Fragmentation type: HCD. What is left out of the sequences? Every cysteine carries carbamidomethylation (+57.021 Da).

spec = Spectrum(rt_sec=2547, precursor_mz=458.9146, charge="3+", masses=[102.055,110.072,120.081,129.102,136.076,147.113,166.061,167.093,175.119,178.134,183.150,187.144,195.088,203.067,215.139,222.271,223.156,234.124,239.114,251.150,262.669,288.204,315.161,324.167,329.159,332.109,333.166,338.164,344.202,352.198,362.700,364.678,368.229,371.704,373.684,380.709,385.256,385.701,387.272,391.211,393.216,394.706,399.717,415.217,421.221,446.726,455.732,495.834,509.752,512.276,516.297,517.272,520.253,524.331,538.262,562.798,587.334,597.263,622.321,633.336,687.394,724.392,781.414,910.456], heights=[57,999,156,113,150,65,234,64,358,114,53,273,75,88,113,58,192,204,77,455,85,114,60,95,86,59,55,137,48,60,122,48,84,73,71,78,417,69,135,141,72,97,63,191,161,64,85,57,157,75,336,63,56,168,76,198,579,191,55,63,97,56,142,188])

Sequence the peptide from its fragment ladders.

Precursor: m/z 458.9146; charge: 3+; neutral mass: 1373.722 Da.

From the C-terminus, the y series, with water plus one proton (19.018) as its origin:
y1 175.119: +156.101 = R
y2 288.204: +113.085 = L/I
y3 385.256: +97.052 = P
y4 516.297: +131.041 = M
y5 587.334: +71.037 = A
y6 724.392: +137.058 = H
y7 781.414: +57.022 = G
y8 910.456: +129.042 = E
Whole peptide (MH+) minus the last y ion: 464.27 = residues left unassigned

b series, N-terminal residue first, counted from a proton (1.007):
b2 251.150: +250.143 = perhaps H + L/I (order unknown)
b3 352.198: +101.048 = T

Joining the ladders at b 352.198 and y 910.456: 113.08 = L/I

That gives [250.143]TLEGHAMPLR; these steps do not settle the rest. L stands for leucine or isoleucine, which have the same mass.

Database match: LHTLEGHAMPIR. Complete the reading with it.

LH weighs 250.143, for the gap of 250.143.
The whole peptide comes to 1373.724 Da, against 1373.722 measured.

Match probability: 0.99
Interpreted peaks: {"175.119": "y1", "288.204": "y2", "385.256": "y3", "516.297": "y4", "587.334": "y5", "724.392": "y6", "362.700": "y6^2+", "781.414": "y7", "391.211": "y7^2+", "910.456": "y8", "455.732": "y8^2+", "512.276": "y9^2+", "562.798": "y10^2+", "251.150": "b2", "352.198": "b3", "394.706": "b7^2+", "368.229": "y3-NH3", "446.726": "y8-H2O^2+", "622.321": "y11-H2O^2+", "633.336": "b6-H2O", "385.701": "b7-H2O^2+", "421.221": "b8-H2O^2+", "223.156": "a2", "167.093": "int GH-CO", "187.144": "int TL-CO", "195.088": "int GH", "215.139": "int TL", "239.114": "int HT", "102.055": "immonium E", "110.072": "immonium H"}